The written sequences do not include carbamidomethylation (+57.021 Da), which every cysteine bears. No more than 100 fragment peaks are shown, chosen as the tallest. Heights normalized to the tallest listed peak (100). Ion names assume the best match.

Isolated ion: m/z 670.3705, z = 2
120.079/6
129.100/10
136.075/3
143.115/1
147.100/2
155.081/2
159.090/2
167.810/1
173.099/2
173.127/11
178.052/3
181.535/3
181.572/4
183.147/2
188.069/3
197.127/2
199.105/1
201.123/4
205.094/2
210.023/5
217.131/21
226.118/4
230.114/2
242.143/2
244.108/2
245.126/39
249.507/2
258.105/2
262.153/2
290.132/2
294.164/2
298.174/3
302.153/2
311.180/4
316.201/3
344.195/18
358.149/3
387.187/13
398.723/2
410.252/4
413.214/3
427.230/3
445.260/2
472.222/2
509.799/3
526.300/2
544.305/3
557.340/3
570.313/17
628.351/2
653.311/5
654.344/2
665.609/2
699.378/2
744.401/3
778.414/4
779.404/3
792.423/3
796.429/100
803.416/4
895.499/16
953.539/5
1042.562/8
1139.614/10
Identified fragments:
  290.132 y3 +PSS
  387.187 y4 +P
  699.378 y7 +GRV
  796.429 y8 +P
  398.723 y8^2+
  895.499 y9 +V
  1042.562 y10 +F
  1139.614 y11 +P
  570.313 y11^2+
  201.123 b2 +SL
  298.174 b3 +P
  544.305 b5 +FV
  953.539 b9
  778.414 y8-18
  779.404 y8-17
  427.230 b4-18
  526.300 b5-18
  173.127 a2
  155.081 int. PG
  197.127 int. VP
  217.131 int. PF-28
  245.126 int. PF
  311.180 int. PGR
  344.195 int. PFV
  410.252 int. VPGR
  120.079 immonium F
Best hit: SLPFVPGRVPPSS
Chance of being right: 99%
Next best: n/a
Theoretical neutral mass: 1338.7296 Da
Explained intensity: 75%
Bond coverage: 7 of 12
Protein's organism: Homo sapiens
Measured neutral mass: 1338.726 Da
Stretches of unproven order: S1-L2, G7-V9, P11-S13

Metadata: The biological material was derived from Homo sapiens. Sample conditions: material: tear fluid; extract: endogenous peptides (10 kDa filtrate). Digestion protocol: none (no protease). The peptide ions were fragmented by HCD; the mass spectrometer was Orbitrap Eclipse.